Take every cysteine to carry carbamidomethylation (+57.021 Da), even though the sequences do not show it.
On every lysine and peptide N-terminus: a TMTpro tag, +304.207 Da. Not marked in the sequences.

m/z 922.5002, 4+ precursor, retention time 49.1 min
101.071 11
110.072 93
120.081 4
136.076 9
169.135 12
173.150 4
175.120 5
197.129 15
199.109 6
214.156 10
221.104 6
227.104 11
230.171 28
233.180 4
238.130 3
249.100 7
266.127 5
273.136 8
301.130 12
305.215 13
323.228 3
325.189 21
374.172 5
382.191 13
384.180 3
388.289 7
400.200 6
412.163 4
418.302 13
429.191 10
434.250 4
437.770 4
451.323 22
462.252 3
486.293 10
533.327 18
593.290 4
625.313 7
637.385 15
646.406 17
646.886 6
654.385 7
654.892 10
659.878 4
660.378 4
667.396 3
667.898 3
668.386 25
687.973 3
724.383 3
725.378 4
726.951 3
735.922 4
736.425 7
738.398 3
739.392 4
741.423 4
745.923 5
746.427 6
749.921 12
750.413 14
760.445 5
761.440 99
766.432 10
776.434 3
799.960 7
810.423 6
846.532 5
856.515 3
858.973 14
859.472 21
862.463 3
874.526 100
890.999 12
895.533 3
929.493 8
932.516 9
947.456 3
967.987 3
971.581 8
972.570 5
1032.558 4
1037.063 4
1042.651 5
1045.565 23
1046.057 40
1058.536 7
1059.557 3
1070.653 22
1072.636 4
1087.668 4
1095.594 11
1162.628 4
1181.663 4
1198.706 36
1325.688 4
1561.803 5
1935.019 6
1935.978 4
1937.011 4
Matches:
1. LDLDLPVQHYVPEFPEKEYEGEK | 99%
Mods: only the fixed ones
Molecular formula: C152[13C]21H263N31[15N]6O50
Theoretical neutral mass: 3685.9701 Da
Bonds covered: 19 of 22
Species: Mus musculus
Stretches of unproven order: P12-E13, P15-E16, G21-E22
What each peak is:
Imm-Q: 101.071
Imm-H: 110.072
Imm-F: 120.081
Imm-Y: 136.076
internal PV-28: 169.135
internal PV: 197.129
internal PE-28: 199.109
internal PE: 227.104
internal QH-28: 238.130
internal QH: 266.127
internal HY-28: 273.136
internal HY: 301.130
whole tag: 305.215
internal PVQ: 325.189
internal PEF: 374.172
internal HYV: 400.200
b1: 418.302
internal QHY: 429.191
y1: 451.323
b2: 533.327
internal PVQHY: 625.313
y3: 637.385
b3: 646.406
b9-17^2: 659.878
b9-17^2+i: 660.378
b9^2: 668.386
internal PVQHYV: 724.383
y7^2: 745.923
y7^2+i: 746.427
b10^2: 749.921
b4: 761.440
y4: 766.432
a5: 846.532
b5-18: 856.515
y9^2: 858.973
y9^2+i: 859.472
b5: 874.526
y5: 929.493
y10^2: 932.516
b6: 971.581
a7: 1042.651
y12^2: 1045.565
y12^2+i: 1046.057
y6: 1058.536
b7: 1070.653
b8-17: 1181.663
b8: 1198.706

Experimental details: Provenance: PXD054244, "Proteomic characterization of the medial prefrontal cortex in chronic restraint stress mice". Species of origin: Mus musculus. Enzyme used for proteolysis: trypsin. Analysis was carried out on Orbitrap Fusion Lumos.